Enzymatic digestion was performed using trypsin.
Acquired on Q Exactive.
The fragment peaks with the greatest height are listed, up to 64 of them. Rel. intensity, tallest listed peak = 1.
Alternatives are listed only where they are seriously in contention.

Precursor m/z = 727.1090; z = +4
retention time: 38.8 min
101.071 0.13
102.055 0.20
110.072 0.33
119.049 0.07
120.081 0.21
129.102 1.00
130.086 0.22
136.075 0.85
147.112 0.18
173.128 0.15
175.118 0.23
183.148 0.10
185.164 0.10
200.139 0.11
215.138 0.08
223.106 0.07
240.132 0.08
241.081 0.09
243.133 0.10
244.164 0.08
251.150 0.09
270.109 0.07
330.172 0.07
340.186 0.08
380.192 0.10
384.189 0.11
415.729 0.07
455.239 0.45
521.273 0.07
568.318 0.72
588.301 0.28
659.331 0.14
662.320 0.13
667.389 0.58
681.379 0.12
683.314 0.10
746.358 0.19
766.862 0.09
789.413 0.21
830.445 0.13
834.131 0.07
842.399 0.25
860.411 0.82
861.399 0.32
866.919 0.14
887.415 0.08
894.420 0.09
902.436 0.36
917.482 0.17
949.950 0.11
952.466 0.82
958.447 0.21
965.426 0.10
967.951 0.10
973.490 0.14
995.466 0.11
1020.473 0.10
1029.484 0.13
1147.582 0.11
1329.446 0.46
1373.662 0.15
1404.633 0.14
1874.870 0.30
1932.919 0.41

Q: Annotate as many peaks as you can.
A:
y1 +K: 147.112
y4 +NGH: 455.239
y5 +I: 568.318
y6 +V: 667.389
y7 +Y: 830.445
y7^2+: 415.729
y8 +S: 917.482
y12: 1404.633
y13^2+ +K: 766.862
y15^2+ +SI: 866.919
y16^2+ +A: 902.436
y17 +E: 1932.919
b6: 588.301
b7 +A: 659.331
b7^2+: 330.172
b8 +S: 746.358
b9 +N: 860.411
b10 +I: 973.490
b18: 1874.870
y1-H2O: 129.102
y1-NH3: 130.086
y17-NH3^2+: 958.447
b9-H2O: 842.399
b20-H2O^2+: 1029.484
int(IE-CO): 215.138
int(IE): 243.133
immonium E: 102.055
immonium H: 110.072
immonium Y: 136.075

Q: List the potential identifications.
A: KVASSDASNIEASIKEEDNSYVINGHK
Est. probability: 99%

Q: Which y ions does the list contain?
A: y1, y4, y5, y6, y7, y8, y12, y13, y15, y16 and y17.

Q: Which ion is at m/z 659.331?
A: The ion b7 accounts for m/z 659.331: the first 7 residues (KVASSDA), charge 1+.

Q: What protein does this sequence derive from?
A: Acyl-Coenzyme A dehydrogenase family, member 12 (Acad12, D3Z7X0), residues 289 to 315.

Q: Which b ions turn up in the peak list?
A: b6, b7, b8, b9, b10 and b18.